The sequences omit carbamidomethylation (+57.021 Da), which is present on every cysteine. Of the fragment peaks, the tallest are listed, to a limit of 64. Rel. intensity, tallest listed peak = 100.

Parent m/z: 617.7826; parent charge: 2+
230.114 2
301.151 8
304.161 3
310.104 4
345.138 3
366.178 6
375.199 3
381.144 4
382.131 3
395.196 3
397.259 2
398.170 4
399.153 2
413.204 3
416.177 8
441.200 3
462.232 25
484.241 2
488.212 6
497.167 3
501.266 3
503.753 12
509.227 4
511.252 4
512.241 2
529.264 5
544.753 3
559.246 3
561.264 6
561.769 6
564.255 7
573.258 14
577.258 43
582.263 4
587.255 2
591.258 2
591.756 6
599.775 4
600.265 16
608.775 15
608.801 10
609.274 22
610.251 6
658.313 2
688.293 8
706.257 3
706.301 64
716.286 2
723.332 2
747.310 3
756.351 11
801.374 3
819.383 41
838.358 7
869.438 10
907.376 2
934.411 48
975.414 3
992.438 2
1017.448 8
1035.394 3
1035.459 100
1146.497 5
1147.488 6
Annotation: 304.161 -> y2 +ER, 375.199 -> y3 +A, 462.232 -> y4 +S, 577.258 -> y5 +D, 706.301 -> y6 +E, 819.383 -> y7 +L, 934.411 -> y8 +D, 1035.459 -> y9 +T, 582.263 -> y10^2+ +Q, 301.151 -> b3 +AQT, 416.177 -> b4 +D, 529.264 -> b5 +L, 559.246 -> y5-18, 688.293 -> y6-18, 345.138 -> y6-17^2+, 801.374 -> y7-18, 1017.448 -> y9-18, 509.227 -> y9-18^2+, 1146.497 -> y10-17, 573.258 -> y10-18^2+, 398.170 -> b4-18, 399.153 -> b4-17, 511.252 -> b5-18, 512.241 -> b5-17, 501.266 -> a5, 608.775 -> parent-18^2+, 609.274 -> parent-17^2+, 230.114 -> int QT
Leading candidate: AQTDLEDSAER [99%]
Mods: none | Molecular formula: C48H79N15O23 | Calculated mass: 1233.5473 Da | Share of listed intensity explained: 72% | Cleavages seen: 9 of 10 | Residues whose order the peaks leave open: E10-R11

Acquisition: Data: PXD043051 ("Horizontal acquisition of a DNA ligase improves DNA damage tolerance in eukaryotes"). Taxonomy: Adineta vaga. Experimental condition: material: whole animal soluble protein extract. The enzyme used for digestion was trypsin. Spectra from timsTOF Pro.